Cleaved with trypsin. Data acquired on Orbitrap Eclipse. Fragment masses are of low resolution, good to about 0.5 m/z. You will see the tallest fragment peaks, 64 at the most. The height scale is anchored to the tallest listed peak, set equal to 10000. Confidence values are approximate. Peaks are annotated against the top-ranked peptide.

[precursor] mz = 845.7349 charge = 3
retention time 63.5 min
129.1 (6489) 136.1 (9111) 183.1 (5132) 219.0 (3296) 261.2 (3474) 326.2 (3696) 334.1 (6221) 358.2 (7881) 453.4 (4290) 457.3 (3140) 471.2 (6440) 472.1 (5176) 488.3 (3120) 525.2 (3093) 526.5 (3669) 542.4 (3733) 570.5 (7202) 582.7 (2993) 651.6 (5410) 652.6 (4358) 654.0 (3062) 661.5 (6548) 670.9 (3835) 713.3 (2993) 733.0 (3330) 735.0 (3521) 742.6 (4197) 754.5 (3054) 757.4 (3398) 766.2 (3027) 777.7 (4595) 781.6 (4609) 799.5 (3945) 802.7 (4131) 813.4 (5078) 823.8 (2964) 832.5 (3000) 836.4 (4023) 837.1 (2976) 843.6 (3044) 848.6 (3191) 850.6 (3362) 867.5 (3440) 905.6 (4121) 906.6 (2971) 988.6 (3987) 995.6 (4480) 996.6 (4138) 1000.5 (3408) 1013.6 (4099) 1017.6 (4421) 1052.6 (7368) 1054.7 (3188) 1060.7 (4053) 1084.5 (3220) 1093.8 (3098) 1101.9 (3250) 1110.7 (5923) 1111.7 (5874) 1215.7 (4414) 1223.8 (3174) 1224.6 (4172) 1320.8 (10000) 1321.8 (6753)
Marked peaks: 488.3 = y4; 651.6 = y5 +Y; 867.5 = y7 +SE; 995.6 = y8 +Q; 1110.7 = y9 +D; 1223.8 = y10 +L; 1320.8 = y11 +P; 742.6 = y12(2+) +Y; 1224.6 = y21(2+); 848.6 = b8; 905.6 = b9 +G; 453.4 = b9(2+); 1052.6 = b10 +M(+15.99); 1215.7 = b11 +Y; 713.3 = b13(2+) +PL; 136.1 = immonium Y; 906.6 = b9 isotope; 1321.8 = y11 isotope
Peptide call: SAKPM(+15.99)VFAGM(+15.99)YPLDQSEYNNLK
Estimated confidence: confident, 99%
Runners-up: -
Mods: oxidation on M5 and oxidation on M10
Molecular formula: C112H171N27O36S2
Calculated monoisotopic mass: 2534.1821 Da
Mass error: +0.3 ppm
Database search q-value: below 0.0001
Observed mass: 2534.183 Da